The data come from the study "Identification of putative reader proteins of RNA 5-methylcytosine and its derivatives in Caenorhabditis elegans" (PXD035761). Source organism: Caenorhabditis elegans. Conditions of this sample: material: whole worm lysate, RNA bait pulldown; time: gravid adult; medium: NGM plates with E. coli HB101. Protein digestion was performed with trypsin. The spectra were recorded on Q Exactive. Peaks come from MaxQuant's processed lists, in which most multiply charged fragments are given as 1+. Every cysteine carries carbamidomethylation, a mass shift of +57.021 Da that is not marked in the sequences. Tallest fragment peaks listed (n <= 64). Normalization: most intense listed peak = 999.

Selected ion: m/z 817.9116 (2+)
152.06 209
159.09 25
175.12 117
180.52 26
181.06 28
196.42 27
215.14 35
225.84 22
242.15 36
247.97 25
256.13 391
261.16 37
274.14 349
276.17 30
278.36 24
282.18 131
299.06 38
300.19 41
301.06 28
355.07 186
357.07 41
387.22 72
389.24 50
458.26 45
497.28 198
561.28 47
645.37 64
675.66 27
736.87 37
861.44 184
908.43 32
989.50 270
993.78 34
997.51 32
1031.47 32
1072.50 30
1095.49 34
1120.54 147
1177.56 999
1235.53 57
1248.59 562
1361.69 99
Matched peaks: y1 +R 175.12, y2 +T 276.17, y5 +QQL 645.37, y7 +TD 861.44, y8 +Q 989.50, y9 +M 1120.54, y10 +G 1177.56, y11 +A 1248.59, y12 +L 1361.69, b3 +SSV 274.14, b4 +L 387.22, b5 +A 458.26, b3-H2O 256.13, b6-H2O 497.28, int LT 215.14, int QL 242.15, int SVL-H2O 282.18, int SVL 300.19
Match: SSVLAGMQTDQQLTR
Estimated probability: 0.99
Mods: none
Molecular formula: C66H115N21O25S
Error: -0.4 ppm
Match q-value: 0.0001
Observed mass: 1633.809 Da
Order not fixed by the main ion series: S1-V3, T9-D10, Q11-L13